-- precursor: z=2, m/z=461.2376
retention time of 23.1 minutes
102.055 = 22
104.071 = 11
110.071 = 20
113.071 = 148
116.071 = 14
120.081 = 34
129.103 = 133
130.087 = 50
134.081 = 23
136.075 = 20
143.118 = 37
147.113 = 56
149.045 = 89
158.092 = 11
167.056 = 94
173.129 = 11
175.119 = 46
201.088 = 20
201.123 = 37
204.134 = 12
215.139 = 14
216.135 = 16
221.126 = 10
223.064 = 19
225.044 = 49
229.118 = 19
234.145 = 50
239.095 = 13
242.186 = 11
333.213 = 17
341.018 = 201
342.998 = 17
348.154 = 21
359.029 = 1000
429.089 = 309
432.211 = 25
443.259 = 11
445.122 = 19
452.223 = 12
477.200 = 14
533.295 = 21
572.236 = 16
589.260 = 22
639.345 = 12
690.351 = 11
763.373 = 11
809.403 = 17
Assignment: (cam)-AVIEMSSK, tentative; else KLMDEASK, speculative
Precursor neutral mass: 920.461 Da
Peak labels for the first candidate:
102.055 = 22 [imm. E]
104.071 = 11 [?]
110.071 = 20 [?]
113.071 = 148 [?]
116.071 = 14 [?]
120.081 = 34 [?]
129.103 = 133 [y1-18]
130.087 = 50 [y1-17]
134.081 = 23 [?]
136.075 = 20 [?]
143.118 = 37 [?]
147.113 = 56 [y1]
149.045 = 89 [?]
158.092 = 11 [?]
167.056 = 94 [?]
173.129 = 11 [?]
175.119 = 46 [?]
201.088 = 20 [?]
201.123 = 37 [?]
204.134 = 12 [?]
215.139 = 14 [?]
216.135 = 16 [y2-18]
221.126 = 10 [?]
223.064 = 19 [?]
225.044 = 49 [?]
229.118 = 19 [?]
234.145 = 50 [y2]
239.095 = 13 [?]
242.186 = 11 [?]
333.213 = 17 [?]
341.018 = 201 [?]
342.998 = 17 [?]
348.154 = 21 [?]
359.029 = 1000 [?]
429.089 = 309 [?]
432.211 = 25 [?]
443.259 = 11 [?]
445.122 = 19 [?]
452.223 = 12 [y4]
477.200 = 14 [?]
533.295 = 21 [?]
572.236 = 16 [?]
589.260 = 22 [?]
639.345 = 12 [?]
690.351 = 11 [?]
763.373 = 11 [?]
809.403 = 17 [?]

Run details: The sample was digested using trypsin. The instrument was Q Exactive HF-X.